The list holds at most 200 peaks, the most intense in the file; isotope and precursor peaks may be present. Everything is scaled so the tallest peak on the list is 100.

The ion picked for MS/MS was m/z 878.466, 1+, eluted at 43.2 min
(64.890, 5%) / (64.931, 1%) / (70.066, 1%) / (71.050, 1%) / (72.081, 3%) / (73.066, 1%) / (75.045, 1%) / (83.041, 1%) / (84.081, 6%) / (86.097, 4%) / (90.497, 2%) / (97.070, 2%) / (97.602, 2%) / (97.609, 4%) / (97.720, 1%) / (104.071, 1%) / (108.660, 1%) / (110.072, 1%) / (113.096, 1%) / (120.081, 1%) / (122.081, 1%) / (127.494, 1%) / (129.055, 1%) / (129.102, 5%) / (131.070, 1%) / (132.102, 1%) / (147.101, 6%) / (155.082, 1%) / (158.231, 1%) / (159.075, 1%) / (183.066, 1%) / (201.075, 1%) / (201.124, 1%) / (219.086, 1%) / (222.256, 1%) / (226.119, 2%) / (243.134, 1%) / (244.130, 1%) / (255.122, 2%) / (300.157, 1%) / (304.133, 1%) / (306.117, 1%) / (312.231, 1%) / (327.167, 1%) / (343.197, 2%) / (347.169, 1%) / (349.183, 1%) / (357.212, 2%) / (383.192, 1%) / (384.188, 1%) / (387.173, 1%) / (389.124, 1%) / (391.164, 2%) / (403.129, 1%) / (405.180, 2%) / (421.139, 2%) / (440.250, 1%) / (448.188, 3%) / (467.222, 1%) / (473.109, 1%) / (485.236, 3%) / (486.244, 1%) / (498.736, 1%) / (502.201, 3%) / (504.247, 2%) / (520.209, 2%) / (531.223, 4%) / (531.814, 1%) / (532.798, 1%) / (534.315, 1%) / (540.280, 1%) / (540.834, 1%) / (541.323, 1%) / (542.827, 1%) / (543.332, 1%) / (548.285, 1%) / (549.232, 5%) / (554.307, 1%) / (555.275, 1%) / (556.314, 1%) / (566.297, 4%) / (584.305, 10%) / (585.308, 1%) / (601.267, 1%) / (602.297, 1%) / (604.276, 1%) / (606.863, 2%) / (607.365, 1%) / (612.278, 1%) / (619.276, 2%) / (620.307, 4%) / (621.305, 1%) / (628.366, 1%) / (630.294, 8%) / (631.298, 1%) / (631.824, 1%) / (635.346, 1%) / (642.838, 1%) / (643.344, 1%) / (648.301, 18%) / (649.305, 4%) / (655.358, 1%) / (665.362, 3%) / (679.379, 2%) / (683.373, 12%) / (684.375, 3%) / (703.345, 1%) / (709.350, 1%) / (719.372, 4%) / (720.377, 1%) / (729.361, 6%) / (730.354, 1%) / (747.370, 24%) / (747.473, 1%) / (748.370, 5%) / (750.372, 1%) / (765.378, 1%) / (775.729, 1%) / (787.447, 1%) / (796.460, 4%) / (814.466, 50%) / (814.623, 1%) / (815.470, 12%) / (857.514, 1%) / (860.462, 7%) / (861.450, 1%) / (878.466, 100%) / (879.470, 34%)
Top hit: KDM(ox)GTVVL (confident, 99%)
Calculated monoisotopic mass: 877.4579 Da
Explained intensity: 75%
Backbone bonds with an ion: 7 of 7
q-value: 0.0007
Residues whose order the peaks leave open: none
What each peak is: 132.102 y1, 635.346 y6, 750.372 y7, 244.130 b2, 391.164 b3, 448.188 b4, 549.232 b5, 648.301 b6, 747.370 b7, 312.231 y3-H2O, 327.167 b3-CH4SO, 384.188 b4-CH4SO, 485.236 b5-CH4SO, 531.223 b5-H2O, 584.305 b6-CH4SO, 630.294 b6-H2O, 683.373 b7-CH4SO, 729.361 b7-H2O, 730.354 b7-NH3, 620.307 a6, 719.372 a7, 814.466 p-CH4SO, 860.462 p-H2O, 861.450 p-NH3, 878.466 p, 357.212 int GTVV, 405.180 int M(ox)GTV, 421.139 int DM(ox)GT, 72.081 imm. V, 84.081 imm. K-NH3, 86.097 imm. L/I, 585.308 b6-CH4SO isotope, 621.305 a6 isotope, 631.298 b6-H2O isotope, 649.305 b6 isotope, 684.375 b7-CH4SO isotope, 720.377 a7 isotope, 748.370 b7 isotope, 815.470 p-CH4SO isotope, 879.470 p isotope

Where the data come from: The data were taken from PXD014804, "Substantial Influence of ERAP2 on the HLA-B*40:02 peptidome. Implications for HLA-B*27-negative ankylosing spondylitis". Sample source (organism): Homo sapiens. Conditions of this sample: strain: HMy2.C1R transfected with HLA-B*40:02; material: B lymphoblastoid cells; extract: HLA class I-bound peptides (W6/32 immunoaffinity, acid elution). The peptides were not produced by a protease digestion step. Instrument: Q Exactive; fragmentation: HCD.